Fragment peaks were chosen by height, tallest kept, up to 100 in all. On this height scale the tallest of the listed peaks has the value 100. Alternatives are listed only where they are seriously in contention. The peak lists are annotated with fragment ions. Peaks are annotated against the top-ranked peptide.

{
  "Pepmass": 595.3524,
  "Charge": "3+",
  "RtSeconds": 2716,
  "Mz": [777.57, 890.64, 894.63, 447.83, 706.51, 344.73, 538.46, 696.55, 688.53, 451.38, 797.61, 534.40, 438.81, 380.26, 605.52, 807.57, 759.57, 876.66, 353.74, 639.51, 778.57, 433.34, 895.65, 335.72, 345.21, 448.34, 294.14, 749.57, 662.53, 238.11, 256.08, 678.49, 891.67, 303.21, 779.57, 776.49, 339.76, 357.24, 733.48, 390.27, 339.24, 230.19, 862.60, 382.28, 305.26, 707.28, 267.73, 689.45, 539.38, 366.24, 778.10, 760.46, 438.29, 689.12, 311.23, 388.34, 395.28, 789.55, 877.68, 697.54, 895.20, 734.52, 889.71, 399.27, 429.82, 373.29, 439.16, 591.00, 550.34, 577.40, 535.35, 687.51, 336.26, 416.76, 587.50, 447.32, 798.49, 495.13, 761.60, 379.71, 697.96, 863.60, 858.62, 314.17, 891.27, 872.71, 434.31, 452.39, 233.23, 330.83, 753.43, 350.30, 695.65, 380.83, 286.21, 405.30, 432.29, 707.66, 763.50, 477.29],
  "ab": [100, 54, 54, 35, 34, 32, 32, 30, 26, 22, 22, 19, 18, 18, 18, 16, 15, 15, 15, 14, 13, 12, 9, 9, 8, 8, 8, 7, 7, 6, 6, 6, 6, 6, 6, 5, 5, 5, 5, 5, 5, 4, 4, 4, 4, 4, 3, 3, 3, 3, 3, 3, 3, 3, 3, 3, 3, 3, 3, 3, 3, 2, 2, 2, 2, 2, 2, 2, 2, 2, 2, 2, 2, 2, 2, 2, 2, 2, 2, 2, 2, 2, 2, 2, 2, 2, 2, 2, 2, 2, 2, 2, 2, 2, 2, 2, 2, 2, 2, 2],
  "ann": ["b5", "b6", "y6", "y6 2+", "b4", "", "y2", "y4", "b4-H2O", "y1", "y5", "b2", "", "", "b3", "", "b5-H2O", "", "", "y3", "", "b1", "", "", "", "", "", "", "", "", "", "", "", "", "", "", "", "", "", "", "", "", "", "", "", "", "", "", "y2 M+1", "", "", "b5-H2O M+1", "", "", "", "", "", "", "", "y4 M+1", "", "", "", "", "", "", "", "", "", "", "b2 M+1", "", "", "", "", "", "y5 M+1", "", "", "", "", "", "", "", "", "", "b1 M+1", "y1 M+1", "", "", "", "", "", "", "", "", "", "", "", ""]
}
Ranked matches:
- [+304.2071]-QTATALPTGTSK[+304.2071] 0.99
Precursor mass error: +1.0 ppm
Backbone bonds with an ion: 11 of 11
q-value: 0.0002
Protein match: E3 ubiquitin-protein ligase SIAH1 (SIAH1, Q8IUQ4)
Taxon: Homo sapiens
Order not fixed by the main ion series: none

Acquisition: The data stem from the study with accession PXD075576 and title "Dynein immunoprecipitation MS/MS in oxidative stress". The sample under study is from Homo sapiens. Proteins were cut into peptides with trypsin. Instrument and fragmentation method: Orbitrap Eclipse, HCD. Fragment masses are of low resolution, good to about 0.5 m/z.